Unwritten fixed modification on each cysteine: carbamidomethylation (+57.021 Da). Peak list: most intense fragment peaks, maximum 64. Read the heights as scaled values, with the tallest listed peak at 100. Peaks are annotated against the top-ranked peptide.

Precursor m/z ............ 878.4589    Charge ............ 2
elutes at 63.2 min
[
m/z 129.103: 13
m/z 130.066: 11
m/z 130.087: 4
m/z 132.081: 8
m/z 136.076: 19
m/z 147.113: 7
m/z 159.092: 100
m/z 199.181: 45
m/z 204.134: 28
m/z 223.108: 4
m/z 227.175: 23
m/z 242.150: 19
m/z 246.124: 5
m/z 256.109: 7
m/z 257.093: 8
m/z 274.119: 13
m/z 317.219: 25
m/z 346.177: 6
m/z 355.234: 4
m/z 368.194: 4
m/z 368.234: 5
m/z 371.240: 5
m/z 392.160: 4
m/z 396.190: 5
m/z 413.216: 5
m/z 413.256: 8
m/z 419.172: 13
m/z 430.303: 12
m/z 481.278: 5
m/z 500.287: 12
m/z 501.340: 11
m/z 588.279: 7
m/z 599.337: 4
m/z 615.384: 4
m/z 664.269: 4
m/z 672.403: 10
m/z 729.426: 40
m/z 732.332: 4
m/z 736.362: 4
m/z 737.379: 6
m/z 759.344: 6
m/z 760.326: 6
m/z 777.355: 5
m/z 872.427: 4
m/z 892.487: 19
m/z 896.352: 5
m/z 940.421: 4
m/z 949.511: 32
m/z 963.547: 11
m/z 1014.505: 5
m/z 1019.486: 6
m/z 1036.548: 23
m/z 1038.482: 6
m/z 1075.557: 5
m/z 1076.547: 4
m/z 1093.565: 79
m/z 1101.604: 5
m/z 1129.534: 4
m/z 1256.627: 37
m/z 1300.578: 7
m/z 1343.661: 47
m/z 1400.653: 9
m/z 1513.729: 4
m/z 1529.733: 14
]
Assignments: imm(W) 159.092, y12 1093.565, y14 1343.661, a2 199.181, y8 729.426, y13 1256.627, y10 949.511, y2 204.134, y3 317.219, b2 227.175, y11 1036.548, y9 892.487, imm(Y) 136.076, y15 1529.733, y1-H2O 129.103, int. WS 274.119, y4 430.303, b4 500.287, y5 501.340, y7 672.403, b3 413.256, int. WS-H2O 256.109, y1 147.113, y12-H2O 1075.557, int. WS-CO 246.124, y1-NH3 130.087, y12-NH3 1076.547, y6 615.384, int. ALLG 355.234
Matches: {"LIWSYGSGYGGNALLGK": "99%"}
Calculated monoisotopic mass: 1754.8992 Da
Precursor error: +2.3 ppm
Intensity explained: 75%
Bond coverage: 15 of 16
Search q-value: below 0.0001
Precursor neutral mass: 1754.903 Da
Order not fixed by the main ion series: none

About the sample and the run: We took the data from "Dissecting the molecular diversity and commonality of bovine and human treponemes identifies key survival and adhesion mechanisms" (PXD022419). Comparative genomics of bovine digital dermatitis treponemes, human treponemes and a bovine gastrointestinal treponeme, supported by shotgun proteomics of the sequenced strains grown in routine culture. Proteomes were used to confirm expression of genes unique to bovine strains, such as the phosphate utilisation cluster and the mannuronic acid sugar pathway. Sample conditions: organism: Treponema phagedenis; material: cell pellet. The protein sample was treated with trypsin for digestion. Recorded on Q Exactive.